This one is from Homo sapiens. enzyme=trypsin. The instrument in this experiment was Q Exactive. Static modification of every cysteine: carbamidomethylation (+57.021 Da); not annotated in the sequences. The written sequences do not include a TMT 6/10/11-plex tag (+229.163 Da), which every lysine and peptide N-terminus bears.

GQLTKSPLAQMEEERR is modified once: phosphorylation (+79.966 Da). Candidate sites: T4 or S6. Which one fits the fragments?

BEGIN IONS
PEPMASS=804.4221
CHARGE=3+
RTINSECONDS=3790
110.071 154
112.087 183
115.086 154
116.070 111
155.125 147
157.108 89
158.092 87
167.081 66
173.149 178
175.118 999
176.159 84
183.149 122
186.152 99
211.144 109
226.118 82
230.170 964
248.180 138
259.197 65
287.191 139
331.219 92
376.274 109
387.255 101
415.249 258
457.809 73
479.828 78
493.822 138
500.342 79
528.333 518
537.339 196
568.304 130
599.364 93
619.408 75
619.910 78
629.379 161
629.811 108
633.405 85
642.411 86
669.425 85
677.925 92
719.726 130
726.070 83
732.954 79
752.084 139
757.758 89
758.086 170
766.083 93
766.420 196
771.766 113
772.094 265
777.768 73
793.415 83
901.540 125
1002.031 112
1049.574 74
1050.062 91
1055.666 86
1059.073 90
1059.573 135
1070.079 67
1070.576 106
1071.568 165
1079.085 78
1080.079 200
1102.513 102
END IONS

The signal assigned to b5++ at 493.822 and b4 at 629.379 is compatible with S6 and not with T4. The location is S6: GQLTKS(ph)PLAQMEEERR.

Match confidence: 0.99
Annotated peaks: 112.09 [imm. R-NH3]; 157.11 [y1-H2O]; 158.09 [y1-NH3]; 175.12 [y1]; 230.17 [tag ion]; 259.20 [a1]; 287.19 [b1]; 331.22 [y2]; 387.26 [a2]; 415.25 [b2]; 493.82 [b5++]; 500.34 [a3]; 528.33 [b3]; 629.38 [b4]; 629.81 [y10++]; 633.41 [b8-H3PO4++]; 732.95 [b10-H3PO4++]; 771.77 [p-H3PO4+++]; 772.09 [p-H3PO4+++ 13C]; 1055.67 [b6-H3PO4]; 1070.08 [b15-H3PO4++]; 1070.58 [b15-H3PO4++ 13C]